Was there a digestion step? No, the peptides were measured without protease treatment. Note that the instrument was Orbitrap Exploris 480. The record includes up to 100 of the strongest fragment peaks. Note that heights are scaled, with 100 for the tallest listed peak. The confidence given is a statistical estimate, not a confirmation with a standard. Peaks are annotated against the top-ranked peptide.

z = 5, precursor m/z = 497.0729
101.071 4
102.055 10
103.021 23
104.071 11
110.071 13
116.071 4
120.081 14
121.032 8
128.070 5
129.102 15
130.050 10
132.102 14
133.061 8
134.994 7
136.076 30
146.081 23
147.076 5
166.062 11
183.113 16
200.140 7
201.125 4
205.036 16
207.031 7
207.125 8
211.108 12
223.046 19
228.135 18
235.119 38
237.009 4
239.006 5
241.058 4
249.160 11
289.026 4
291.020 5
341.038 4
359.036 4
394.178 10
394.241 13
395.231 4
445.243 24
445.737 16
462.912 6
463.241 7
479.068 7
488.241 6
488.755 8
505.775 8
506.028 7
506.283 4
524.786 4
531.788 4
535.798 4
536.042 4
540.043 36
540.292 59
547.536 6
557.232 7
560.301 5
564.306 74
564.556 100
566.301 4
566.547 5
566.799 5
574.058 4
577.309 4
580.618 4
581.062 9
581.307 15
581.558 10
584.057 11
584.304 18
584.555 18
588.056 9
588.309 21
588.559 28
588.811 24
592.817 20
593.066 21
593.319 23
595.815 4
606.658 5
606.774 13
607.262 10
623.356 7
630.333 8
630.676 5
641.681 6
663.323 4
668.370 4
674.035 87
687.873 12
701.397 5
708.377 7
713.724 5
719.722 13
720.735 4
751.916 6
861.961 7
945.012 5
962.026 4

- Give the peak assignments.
  y1 +L (132.102), y9^2 (488.755), y10^2 +R (566.799), y11^2 +I (623.356), y12^2 +E (687.873), y13^2 +K (751.916), y15^2 +GY (861.961), y17^2 +SL (962.026), y17^3 (641.681), y18^3 +P (674.035), y19^3 +H (719.722), b2 +LN (228.135), b2-NH3 (211.108), b17-H2O^2 (945.012), a2 (200.140), imm E (102.055), imm H (110.071), imm Y (136.076)

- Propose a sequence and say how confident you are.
  LNPHPSLGYKEIRKGESRSEAL (confidence 0.99)